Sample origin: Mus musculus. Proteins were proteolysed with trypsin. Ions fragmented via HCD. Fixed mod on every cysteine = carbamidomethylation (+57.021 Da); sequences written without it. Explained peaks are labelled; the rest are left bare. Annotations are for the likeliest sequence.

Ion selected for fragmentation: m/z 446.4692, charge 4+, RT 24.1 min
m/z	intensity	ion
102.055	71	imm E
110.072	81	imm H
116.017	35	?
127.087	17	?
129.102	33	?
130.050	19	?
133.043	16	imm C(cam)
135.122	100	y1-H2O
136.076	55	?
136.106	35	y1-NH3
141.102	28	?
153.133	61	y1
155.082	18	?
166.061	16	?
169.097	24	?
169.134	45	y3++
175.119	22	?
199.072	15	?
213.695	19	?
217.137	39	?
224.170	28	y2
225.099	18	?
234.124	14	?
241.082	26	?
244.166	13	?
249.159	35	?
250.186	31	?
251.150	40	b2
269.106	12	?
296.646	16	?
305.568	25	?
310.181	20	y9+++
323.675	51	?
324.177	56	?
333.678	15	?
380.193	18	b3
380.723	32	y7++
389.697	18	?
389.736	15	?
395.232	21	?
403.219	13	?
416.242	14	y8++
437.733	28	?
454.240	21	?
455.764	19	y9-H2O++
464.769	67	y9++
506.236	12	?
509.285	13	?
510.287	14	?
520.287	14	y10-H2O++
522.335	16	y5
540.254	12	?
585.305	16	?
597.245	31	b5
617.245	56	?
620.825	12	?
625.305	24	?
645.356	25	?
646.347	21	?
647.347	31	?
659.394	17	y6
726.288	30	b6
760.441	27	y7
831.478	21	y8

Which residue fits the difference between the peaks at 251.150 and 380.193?
gap=129.043; residue=glutamate (E); residue mass=129.043

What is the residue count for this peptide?
Number of residues: 16.

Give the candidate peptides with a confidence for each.
IHEGCEEPATHNALAK(+6) (99%)

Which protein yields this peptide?
Clathrin heavy chain 1 (Cltc, Q68FD5), residues 866 to 881 (other genes whose proteins hold it: 1).